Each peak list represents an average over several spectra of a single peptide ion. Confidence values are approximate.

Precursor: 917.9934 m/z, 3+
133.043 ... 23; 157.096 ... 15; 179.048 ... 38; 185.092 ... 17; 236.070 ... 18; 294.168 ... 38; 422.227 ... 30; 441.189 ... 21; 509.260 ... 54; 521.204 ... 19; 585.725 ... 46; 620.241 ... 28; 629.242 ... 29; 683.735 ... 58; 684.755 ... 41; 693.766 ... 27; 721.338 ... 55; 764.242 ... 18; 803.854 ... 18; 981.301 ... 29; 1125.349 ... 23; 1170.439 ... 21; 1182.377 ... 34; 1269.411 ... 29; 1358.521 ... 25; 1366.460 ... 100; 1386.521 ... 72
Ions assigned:
179.048: y1 +C[Carbamidomethyl]
236.070: y2 +G
764.242: y7
981.301: y9 +GC[Carbamidomethyl]
1125.349: y11 +GS
1182.377: y12 +G
1269.411: y13 +S
1366.460: y14 +P
683.735: y14^2
294.168: b2 +RH
422.227: b3 +Q
509.260: b4 +S
721.338: b6 +PD
441.189: b7^2 +C[Carbamidomethyl]
521.204: b8^2 +C[Carbamidomethyl]
1170.439: b9 +E
585.725: b9^2
629.242: b10^2 +S
1386.521: b11 +E
693.766: b11^2
620.241: b10-H2O^2
684.755: b11-H2O^2
1358.521: a11
157.096: SP-CO internal
185.092: SP internal
133.043: imm C(cam)
Match: RHQSPDC[Carbamidomethyl]C[Carbamidomethyl]ESEPSGGSGC[Carbamidomethyl]C[Carbamidomethyl]HSSGGC[Carbamidomethyl]
Chance of being right: 99%
Elemental formula: C100H154N38O44S5; Intensity explained: 98%; Cleavages seen: 16 of 24

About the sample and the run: This sample is of Homo sapiens origin. How were the ions fragmented? By HCD.